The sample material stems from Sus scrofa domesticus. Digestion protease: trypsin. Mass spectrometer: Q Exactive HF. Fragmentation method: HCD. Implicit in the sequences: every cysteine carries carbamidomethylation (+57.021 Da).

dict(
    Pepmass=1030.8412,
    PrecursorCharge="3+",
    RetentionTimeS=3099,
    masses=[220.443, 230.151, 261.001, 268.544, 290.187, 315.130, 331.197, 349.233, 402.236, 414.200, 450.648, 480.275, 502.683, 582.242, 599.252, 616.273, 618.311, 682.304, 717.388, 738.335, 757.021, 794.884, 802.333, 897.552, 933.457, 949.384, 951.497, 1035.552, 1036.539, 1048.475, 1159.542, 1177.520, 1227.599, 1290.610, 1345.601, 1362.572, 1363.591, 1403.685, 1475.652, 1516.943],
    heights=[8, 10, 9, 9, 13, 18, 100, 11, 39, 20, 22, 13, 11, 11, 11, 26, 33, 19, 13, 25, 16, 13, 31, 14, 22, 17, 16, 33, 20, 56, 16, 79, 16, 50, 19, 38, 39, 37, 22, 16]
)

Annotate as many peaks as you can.
mz,ion
315.130,b3
331.197,y3
402.236,y4
414.200,b4
599.252,b5-17
616.273,b5
618.311,y6
717.388,y7
802.333,b7
933.457,y9
1048.475,y10
1177.520,y11
1290.610,y12
1362.572,b13
1403.685,y13
1475.652,b14

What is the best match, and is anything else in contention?
1. AENVW(+15.99)GETTSAAELLVLLEDTDVTDAPSK, probability 90%

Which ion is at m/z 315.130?
That's b3 at m/z 315.130, in other words the first 3 residues (AEN), charge 1+.

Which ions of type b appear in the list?
b3, b4, b5, b7, b13 and b14.

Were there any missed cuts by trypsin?
Zero missed sites.